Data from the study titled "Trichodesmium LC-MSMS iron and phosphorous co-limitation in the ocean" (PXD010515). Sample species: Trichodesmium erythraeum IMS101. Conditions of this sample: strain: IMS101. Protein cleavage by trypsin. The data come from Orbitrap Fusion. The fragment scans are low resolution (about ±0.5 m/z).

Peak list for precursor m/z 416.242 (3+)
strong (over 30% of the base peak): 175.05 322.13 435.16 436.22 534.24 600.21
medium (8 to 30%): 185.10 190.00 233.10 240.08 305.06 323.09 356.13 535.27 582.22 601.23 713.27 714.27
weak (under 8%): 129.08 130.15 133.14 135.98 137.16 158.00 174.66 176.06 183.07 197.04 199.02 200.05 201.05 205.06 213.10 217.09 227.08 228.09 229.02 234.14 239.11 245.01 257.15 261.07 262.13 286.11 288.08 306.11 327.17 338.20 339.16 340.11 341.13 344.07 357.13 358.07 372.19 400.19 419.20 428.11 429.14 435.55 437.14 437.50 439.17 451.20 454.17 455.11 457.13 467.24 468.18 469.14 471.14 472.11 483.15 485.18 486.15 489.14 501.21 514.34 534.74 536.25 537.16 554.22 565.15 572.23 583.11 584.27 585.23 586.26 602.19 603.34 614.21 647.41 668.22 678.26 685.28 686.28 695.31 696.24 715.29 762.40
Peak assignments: 175.05: y1, 240.08: b2-NH3, 257.15: b2, 305.06: y2-NH3, 322.13: y2, 356.13: b3, 435.16: y3, 485.18: b4, 486.15: b4 M+1, 534.24: y4, 582.22: b5-H2O, 583.11: b5-H2O M+1, 600.21: b5, 601.23: b5 M+1, 647.41: y5, 713.27: b6, 714.27: b6 M+1, 762.40: y6
Top hit: KQVEDIVIFR, high
Modifications: none
Formula: C57H95N15O16
Calculated mass: 1245.7081 Da
Explained intensity: 53%
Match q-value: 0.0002
Source protein: ATP-binding region, ATPase-like (Tery_4127, Q10X89)
Residues: 376-385
Taxon: Trichodesmium erythraeum
Order not fixed by the main ion series: K1-Q2